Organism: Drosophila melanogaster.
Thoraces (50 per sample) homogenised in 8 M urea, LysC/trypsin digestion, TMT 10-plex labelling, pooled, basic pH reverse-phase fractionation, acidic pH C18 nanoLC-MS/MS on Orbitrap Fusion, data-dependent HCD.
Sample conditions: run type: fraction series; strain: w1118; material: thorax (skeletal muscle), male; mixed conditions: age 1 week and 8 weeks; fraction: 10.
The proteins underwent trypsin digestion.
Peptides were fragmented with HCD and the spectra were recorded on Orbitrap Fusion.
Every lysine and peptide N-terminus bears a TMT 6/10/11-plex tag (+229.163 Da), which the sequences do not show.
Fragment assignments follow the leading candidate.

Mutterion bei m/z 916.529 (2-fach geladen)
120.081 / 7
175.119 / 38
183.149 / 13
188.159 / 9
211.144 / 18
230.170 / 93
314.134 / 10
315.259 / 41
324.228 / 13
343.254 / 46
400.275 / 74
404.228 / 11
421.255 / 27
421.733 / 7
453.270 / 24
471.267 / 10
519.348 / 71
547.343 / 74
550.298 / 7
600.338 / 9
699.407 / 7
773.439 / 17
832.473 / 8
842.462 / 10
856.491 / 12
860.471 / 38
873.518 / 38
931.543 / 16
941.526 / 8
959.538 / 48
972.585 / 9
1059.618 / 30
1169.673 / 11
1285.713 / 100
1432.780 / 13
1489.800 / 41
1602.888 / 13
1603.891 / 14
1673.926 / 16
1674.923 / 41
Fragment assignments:
ion	m/z
imm. F	120.081
y1	175.119
int PL-28	183.149
int PL	211.144
cleaved tag	230.170
int PES	314.134
a1	315.259
int PLL	324.228
b1	343.254
b2	400.275
y3-17	404.228
y3	421.255
int PLLE	453.270
a3	519.348
b3	547.343
y4	550.298
int PLLEF	600.338
int PLLEFV	699.407
b5	773.439
a6	832.473
b6-18	842.462
y7-17	856.491
b6	860.471
y7	873.518
a7	931.543
b7-18	941.526
b7	959.538
y8	972.585
y9	1059.618
b9	1169.673
y11	1285.713
y12	1432.780
y13	1489.800
Putative IDs: {"LGFPESVPLLEFVR": "99%"}
Modifications: only the fixed ones; Monoisotopic mass: 1831.0447 Da; Intensity explained: 90%; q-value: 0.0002; From protein: Myosin heavy chain-like, isoform B (Mhcl, Q8INC3); Neutral mass: 1831.043 Da